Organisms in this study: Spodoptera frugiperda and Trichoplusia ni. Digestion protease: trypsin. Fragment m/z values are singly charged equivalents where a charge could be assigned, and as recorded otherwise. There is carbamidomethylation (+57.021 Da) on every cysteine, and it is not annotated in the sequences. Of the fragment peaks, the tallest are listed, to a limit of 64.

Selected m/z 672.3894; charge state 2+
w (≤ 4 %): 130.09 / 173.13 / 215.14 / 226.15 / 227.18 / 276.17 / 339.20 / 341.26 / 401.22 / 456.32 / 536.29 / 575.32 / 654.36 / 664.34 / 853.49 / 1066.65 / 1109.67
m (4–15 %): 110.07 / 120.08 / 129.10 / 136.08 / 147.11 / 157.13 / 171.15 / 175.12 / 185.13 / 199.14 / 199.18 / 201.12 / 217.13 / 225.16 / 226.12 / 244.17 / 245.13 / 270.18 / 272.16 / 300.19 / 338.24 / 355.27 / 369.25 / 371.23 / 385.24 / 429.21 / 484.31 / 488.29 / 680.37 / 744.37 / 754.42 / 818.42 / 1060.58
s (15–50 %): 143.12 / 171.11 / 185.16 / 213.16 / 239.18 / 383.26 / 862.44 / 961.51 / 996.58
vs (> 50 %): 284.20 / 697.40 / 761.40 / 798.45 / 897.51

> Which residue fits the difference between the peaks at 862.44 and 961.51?
Difference 99.07, in line with valine (V) (residue mass 99.07).

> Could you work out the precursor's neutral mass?
M = (m/z − 1.00728) × 2 = 1342.764 Da.

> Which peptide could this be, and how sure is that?
GLLVVTPQLM[Oxidation]TR (very high, 99%)

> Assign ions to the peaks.
143.12 a(2)
171.11 b(2)
171.15 VV-28 internal
173.13 VT-28 internal
175.12 y(1)
185.16 LV-28 internal
199.14 VV internal
199.18 LL-28 internal
201.12 VT internal
213.16 LV internal
226.12 PQ internal
227.18 LL internal
276.17 y(2)
284.20 b(3)
300.19 VVT internal
339.20 PQL internal
355.27 a(4)
383.26 b(4)
536.29 y(4)
664.34 y(5)
697.40 y(6)-64
744.37 y(6)-17
761.40 y(6)
798.45 y(7)-64
862.44 y(7)
897.51 y(8)-64
961.51 y(8)
996.58 y(9)-64
1060.58 y(9)
1109.67 y(10)-64

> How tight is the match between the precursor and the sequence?
We calculate m/z 672.3894, so the error is 0.0 ppm.